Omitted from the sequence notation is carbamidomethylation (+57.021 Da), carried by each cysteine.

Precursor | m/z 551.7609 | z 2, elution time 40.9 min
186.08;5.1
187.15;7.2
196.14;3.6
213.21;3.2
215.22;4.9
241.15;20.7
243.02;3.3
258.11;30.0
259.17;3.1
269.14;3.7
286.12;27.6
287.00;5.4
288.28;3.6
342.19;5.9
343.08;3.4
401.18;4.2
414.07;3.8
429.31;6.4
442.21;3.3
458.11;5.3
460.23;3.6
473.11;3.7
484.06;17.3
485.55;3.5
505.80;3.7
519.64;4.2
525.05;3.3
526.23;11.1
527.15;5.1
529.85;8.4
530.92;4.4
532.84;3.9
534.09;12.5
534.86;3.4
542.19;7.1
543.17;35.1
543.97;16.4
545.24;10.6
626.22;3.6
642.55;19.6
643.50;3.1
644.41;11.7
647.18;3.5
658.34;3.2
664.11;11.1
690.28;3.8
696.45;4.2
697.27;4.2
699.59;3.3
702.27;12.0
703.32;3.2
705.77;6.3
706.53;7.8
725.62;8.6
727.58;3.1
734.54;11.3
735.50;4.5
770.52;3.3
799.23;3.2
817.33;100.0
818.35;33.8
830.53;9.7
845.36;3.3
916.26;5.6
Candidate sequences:
1. WVDGTDFEK[Label:13C(6)], probability 0.99
Mods: a heavy SILAC label on K9 | Chemical formula: C44[13C]6H69N11O17 | Calculated mass: 1101.5074 Da | Mass error: -0.2 ppm | Share of listed intensity explained: 40% | Backbone bonds with an ion: 4 of 8 | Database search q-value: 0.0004 | From protein: C-type lectin domain family 10 member A (Clec10a, P49300) | Residues: 242-250 | Species: Mus musculus | Neutral mass: 1101.507 Da | Residues the ladder does not order: W1-V2, T5-D6, F7-K9
What each peak is:
* 817.33 = y7
* 818.35 = y7 iso1
* 258.11 = a2
* 286.12 = b2
* 702.27 = y6
* 526.23 = y4-H2O
* 429.31 = y3
* 458.11 = b4
* 401.18 = b3
* 799.23 = y7-H2O
* 703.32 = y6 iso1

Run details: Sample organism: Mus musculus. Recorded for this sample: treatment: pulsed SILAC heavy lysine diet. Digestion: trypsin. MS2 fragmentation method: CID. Fragment masses are of low resolution, good to about 0.5 m/z.